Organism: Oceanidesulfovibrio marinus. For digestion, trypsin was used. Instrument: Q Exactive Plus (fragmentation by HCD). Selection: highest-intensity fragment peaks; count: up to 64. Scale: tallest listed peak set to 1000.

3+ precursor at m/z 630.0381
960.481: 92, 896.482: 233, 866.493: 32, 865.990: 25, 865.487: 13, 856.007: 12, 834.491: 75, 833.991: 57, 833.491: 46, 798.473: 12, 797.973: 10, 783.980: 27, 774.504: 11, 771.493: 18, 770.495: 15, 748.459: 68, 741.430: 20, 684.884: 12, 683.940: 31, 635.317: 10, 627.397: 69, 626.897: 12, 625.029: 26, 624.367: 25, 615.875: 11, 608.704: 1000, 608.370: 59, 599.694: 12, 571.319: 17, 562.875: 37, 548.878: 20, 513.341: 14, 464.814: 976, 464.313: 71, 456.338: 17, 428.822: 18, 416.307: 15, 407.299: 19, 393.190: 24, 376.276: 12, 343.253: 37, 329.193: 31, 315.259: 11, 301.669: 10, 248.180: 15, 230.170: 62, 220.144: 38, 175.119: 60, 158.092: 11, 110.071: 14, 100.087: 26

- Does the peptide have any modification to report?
  Yes, report a TMT 6/10/11-plex tag on the N-terminus, a TMT 6/10/11-plex tag on K3 and oxidation on M11.

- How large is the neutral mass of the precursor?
  The expression (m/z − 1.00728) × 3 evaluates to 1887.092 Da.

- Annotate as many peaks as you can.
  y1+ +R	175.119
y3+ +AM[+15.9949]	393.190
y5+ +IE	635.317
y8+ +PVE	960.481
b1+ +[+229.1629]-L	343.253
b2+ +I	456.338
b3++ +K[+229.1629]	407.299
b4++ +D	464.814
b5++ +P	513.341
b6++ +V	562.875
b7++ +E	627.397
b8++ +I	683.940
b9++ +E	748.459
b10++ +A	783.980
y1-NH3+	158.092
y3-CH4SO+	329.193
y5-CH4SO+	571.319
y8-CH4SO+	896.482
a1+	315.259
prec-CH4SO+++	608.704
prec-NH3+++	624.367
cleaved tag	230.170

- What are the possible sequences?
  1. [+229.1629]-LIK[+229.1629]DPVEIEAM[+15.9949]R [very high]